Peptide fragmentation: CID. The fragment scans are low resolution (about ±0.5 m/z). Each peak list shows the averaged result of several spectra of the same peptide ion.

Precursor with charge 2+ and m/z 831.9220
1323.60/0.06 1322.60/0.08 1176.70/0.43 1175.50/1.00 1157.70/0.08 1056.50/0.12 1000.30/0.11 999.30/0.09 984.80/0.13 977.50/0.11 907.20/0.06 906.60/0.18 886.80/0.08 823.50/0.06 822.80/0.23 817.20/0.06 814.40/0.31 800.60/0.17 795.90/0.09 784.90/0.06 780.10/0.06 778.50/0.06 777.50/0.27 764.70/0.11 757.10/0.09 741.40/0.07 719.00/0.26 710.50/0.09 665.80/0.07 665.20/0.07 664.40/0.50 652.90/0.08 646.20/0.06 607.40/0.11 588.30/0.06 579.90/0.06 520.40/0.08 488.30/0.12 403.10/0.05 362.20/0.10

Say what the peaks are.
362.20: y3 | 520.40: y5 | 607.40: y6 | 664.40: y7 | 777.50: y8 | 906.60: y9 | 977.50: y10 | 1175.50: y12 | 588.30: y12++ | 1322.60: y13 | 719.00: y14++ | 488.30: b4 | 999.30: b9 | 1056.50: b10 | 646.20: y7-H2O | 1157.70: y12-H2O | 652.90: y13-H2O++ | 822.80: precursor-H2O++ | 778.50: y8 isotope | 1176.70: y12 isotope | 1323.60: y13 isotope

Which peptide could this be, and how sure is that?
ILNM[Oxidation]PTAELGSSASQK 0.99

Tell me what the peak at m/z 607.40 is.
mz=607.40; ion=y6; description=the last 6 residues (SSASQK), charge 1+

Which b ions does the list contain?
b4, b9 and b10.